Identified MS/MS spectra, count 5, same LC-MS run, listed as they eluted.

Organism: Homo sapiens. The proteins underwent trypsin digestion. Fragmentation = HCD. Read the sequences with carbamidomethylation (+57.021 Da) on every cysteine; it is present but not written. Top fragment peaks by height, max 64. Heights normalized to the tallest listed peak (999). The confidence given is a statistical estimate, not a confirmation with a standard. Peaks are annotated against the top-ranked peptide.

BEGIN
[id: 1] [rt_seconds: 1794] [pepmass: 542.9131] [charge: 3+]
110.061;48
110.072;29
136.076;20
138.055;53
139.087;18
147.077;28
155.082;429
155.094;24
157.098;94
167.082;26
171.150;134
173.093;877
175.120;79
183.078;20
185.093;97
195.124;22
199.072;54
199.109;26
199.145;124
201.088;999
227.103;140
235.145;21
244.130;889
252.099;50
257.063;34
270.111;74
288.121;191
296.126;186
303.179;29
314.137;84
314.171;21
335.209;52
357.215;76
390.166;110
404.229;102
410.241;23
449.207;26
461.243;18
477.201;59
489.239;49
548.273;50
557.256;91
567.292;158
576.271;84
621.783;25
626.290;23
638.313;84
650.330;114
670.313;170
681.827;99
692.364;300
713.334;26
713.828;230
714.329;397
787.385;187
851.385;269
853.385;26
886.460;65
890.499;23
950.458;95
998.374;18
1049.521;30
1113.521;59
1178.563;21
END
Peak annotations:
201.088  b2
173.093  a2
714.329  y5
851.385  y6
713.828  y11²⁺
288.121  b3
787.385  y6-CH4SO
296.126  int(ESP-H2O)
670.313  y10²⁺
567.292  y4
227.103  int(PE)
650.330  y5-CH4SO
390.166  int(PEY)
404.229  y3
681.827  y11-CH4SO²⁺
185.093  int(SP)
950.458  y7
157.098  int(SP-CO)
638.313  y10-CH4SO²⁺
314.137  int(ESP)
175.120  y1
270.111  b3-H2O
886.460  y7-CH4SO
1113.521  y8
477.201  int(SPEY)
489.239  int(PEYV)
1049.521  y8-CH4SO
303.179  y2
110.072  immonium H
167.082  int(SP-H2O)
199.109  int(PE-CO)
621.783  y9²⁺
1178.563  y9-CH4SO
183.078  b2-H2O
136.076  immonium Y
Peptide call: AESPEYVHM(+15.99)YTQR
Posterior probability: 99%
Organism: Homo sapiens

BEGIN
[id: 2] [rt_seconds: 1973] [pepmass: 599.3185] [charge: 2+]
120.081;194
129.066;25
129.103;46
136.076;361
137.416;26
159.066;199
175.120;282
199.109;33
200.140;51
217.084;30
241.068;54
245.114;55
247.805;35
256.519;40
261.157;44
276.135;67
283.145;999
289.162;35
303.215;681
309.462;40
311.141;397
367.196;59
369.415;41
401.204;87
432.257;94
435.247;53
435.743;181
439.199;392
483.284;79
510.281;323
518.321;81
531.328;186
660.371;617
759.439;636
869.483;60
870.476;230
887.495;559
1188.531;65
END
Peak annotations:
283.145  a2
303.215  y2
759.439  y6
660.371  y5
887.495  y7
311.141  b2
439.199  b3
136.076  immonium Y
175.120  y1
870.476  y7-NH3
120.081  immonium F
531.328  y4
435.743  y7-NH3²⁺
432.257  y3
276.135  int(FQ)
869.483  y7-H2O
435.247  y7-H2O²⁺
Peptide call: YFQVEVEKR
Posterior probability: 99%
Organism: Homo sapiens

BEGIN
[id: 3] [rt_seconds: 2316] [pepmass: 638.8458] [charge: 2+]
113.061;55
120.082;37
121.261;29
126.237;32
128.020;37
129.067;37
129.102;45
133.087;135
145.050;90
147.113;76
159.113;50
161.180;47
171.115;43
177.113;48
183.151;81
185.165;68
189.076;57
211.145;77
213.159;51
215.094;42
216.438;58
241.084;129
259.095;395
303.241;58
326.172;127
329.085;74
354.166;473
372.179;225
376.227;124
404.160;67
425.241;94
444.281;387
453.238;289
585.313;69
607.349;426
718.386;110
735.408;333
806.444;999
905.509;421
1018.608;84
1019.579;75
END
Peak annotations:
806.444  y7
354.166  b3-H2O
607.349  y5
905.509  y8
259.095  b2
444.281  y4
735.408  y6
453.238  b4-H2O
372.179  b3
241.084  b2-H2O
718.386  y6-NH3
1018.608  y9
147.113  y1
185.165  int(IV-CO)
213.159  int(IV)
129.102  y1-H2O
171.115  int(VA)
Peptide call: EQ(+0.98)IVAQYPSLK
Posterior probability: 99%
Organism: Homo sapiens

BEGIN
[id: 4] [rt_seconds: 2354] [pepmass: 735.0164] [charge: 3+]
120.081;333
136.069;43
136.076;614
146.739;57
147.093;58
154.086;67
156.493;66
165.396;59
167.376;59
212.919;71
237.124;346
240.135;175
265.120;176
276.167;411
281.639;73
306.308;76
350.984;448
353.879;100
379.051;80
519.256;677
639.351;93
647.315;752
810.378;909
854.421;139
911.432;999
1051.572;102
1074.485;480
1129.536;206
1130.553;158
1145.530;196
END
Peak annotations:
911.432  b10
810.378  y6
647.315  y5
519.256  y4
136.076  immonium Y
1074.485  y8
276.167  y2
237.124  int(YT-CO)
120.081  immonium F
1129.536  b12
1145.530  y9
265.120  int(YT)
240.135  b3-H2O
854.421  b9
Peptide call: GSLVAM(+15.99)HAAGFAYTYQNETR
Posterior probability: 90%
Organism: Homo sapiens

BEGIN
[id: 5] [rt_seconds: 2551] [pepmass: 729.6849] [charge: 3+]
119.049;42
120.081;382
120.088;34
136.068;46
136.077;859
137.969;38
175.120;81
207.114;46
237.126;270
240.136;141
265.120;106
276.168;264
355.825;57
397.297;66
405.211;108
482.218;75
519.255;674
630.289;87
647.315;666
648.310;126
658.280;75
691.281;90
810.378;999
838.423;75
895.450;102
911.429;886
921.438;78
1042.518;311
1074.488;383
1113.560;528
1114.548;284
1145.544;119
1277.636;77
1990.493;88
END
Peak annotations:
810.378  y6
911.429  y7
136.077  immonium Y
519.255  y4
647.315  y5
1113.560  b12
1074.488  y8
120.081  immonium F
1042.518  b11
237.126  int(YT-CO)
276.168  y2
240.136  b3-H2O
405.211  y3
265.120  int(YT)
895.450  b10
630.289  y5-NH3
175.120  y1
838.423  b9
Peptide call: GSLVAMHAAGFAYTYQNETR
Posterior probability: 99%
Organism: Homo sapiens